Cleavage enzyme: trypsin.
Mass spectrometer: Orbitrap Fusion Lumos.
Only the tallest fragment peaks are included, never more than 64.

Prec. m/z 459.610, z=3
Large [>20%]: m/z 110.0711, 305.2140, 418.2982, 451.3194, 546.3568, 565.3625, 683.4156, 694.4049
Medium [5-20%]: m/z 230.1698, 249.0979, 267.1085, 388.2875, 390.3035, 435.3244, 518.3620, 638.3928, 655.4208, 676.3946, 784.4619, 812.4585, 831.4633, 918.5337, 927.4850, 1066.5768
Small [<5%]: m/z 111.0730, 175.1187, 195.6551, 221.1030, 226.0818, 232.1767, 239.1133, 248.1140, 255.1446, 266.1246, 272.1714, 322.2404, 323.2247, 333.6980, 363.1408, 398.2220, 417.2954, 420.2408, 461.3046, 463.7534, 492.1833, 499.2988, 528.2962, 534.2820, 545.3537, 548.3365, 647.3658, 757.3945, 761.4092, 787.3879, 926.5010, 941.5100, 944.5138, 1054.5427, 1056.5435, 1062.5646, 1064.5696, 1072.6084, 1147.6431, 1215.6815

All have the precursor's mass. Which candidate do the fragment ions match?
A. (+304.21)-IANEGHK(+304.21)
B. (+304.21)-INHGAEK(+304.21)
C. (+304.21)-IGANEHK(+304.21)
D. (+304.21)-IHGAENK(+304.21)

Choose D, (+304.21)-IHGAENK(+304.21). The counts of b and y ions that match are 4 for A, 4 for B, 6 for C and 8 for D.

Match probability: 85%
Peak labels:
immonium H	110.0711
immonium H isotope	111.0730
internal-HGA	266.1246
intact tag	305.2140
a1	390.3035
b1	418.2982
y1	451.3194
b6(2+)	463.7534
y2-NH3	548.3365
y2	565.3625
a4	655.4208
y3-H2O	676.3946
b4	683.4156
y3	694.4049
a5	784.4619
b5	812.4585
b6	926.5010
y6-H2O	941.5100